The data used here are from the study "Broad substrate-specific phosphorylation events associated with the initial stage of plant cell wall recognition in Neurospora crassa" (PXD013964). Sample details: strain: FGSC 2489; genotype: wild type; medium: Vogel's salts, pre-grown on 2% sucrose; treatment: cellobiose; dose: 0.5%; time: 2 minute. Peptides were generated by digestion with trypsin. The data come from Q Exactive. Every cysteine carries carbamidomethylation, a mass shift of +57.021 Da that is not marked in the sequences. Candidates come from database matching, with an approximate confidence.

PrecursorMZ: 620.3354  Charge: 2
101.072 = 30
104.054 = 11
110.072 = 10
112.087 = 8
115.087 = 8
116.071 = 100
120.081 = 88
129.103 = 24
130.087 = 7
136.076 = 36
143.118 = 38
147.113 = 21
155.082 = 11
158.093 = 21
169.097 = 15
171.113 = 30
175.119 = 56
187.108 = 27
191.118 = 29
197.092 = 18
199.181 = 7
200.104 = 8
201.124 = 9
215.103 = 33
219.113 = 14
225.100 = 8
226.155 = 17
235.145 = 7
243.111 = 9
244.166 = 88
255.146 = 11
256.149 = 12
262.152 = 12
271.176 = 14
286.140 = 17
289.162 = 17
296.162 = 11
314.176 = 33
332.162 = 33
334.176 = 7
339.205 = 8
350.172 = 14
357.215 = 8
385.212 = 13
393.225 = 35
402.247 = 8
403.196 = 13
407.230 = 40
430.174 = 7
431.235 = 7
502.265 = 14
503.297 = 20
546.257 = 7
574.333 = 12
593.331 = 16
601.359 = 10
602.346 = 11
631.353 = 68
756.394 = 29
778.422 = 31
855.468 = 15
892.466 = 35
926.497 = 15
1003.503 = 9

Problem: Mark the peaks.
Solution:
* 147.11 = y1
* 244.17 = y2
* 407.23 = y3
* 593.33 = y5
* 756.39 = y6
* 855.47 = y7
* 926.50 = y8
* 171.11 = b2
* 385.21 = b4
* 129.10 = y1-H2O
* 130.09 = y1-NH3
* 226.16 = y2-H2O
* 296.16 = b3-H2O
* 143.12 = a2
* 357.22 = a4
* 286.14 = internal AE(me)A
* 332.16 = internal VYS-H2O
* 334.18 = internal AVY
* 350.17 = internal VYS
* 136.08 = immonium Y

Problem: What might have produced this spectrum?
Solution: {"VAE(me)AVYSVYPK": "90%"}

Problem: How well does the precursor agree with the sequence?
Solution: The deviation from the calculated m/z of 620.3346 is +1.3 ppm.

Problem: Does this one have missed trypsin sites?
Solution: The peptide contains none.

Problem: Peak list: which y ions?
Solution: y1, y2, y3, y5, y6, y7 and y8.

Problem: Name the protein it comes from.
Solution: Mitochondrial phosphate carrier protein (NCU05390, Q1K8S4), residues 206 to 216 (shared; other genes: 1).